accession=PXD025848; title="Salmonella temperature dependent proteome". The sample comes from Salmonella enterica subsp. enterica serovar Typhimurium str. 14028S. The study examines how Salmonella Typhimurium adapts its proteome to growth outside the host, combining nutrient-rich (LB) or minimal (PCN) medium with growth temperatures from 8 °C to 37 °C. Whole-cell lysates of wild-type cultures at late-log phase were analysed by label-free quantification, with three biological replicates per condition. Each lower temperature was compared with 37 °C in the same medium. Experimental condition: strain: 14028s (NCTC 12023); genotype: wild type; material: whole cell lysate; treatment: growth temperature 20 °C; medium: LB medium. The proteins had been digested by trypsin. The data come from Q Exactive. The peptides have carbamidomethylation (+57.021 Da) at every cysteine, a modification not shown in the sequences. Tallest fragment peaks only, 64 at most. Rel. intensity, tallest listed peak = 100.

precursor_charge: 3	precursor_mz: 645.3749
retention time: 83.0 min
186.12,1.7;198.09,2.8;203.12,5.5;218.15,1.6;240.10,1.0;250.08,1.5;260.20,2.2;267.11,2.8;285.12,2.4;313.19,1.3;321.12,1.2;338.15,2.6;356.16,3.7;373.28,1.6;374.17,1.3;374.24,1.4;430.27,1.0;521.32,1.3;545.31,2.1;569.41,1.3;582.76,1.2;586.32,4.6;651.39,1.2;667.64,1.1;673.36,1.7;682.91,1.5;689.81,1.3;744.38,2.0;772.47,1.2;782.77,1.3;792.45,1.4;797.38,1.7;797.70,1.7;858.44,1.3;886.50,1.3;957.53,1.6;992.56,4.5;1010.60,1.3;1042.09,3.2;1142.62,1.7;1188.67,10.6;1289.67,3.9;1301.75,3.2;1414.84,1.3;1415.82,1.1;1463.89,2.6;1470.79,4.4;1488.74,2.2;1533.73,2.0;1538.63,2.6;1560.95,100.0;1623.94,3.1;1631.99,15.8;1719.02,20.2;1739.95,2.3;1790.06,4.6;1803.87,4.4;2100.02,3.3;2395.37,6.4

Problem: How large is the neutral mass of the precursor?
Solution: Neutral mass = 3 × (m/z − 1.00728) = 1933.103 Da.

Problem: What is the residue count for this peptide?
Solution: 19 residues in total.

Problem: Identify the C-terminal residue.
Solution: Lysine, K.

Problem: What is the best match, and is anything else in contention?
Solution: GSASAPVVRVPTNEPVIIK, probability 99%

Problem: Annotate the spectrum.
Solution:
mz,ion
198.09,b3-H2O
260.20,y2
285.12,b4-H2O
356.16,b5-H2O
373.28,y3
374.17,b5
569.41,y5
682.91,y12(2+)
772.47,y14-NH3(2+)
1010.60,y9
1463.89,y13
1560.95,y14
1631.99,y15
1719.02,y16
1790.06,y17
Looks chimeric with: MVDALQFHEEHGDVCPAQWEKGKEGMNASPDGVAK (6+), giving y2 218.15, y4 374.24, y6 586.32, y7 673.36, y9 858.44, y15 1488.74, y17 1803.87, y20 2100.02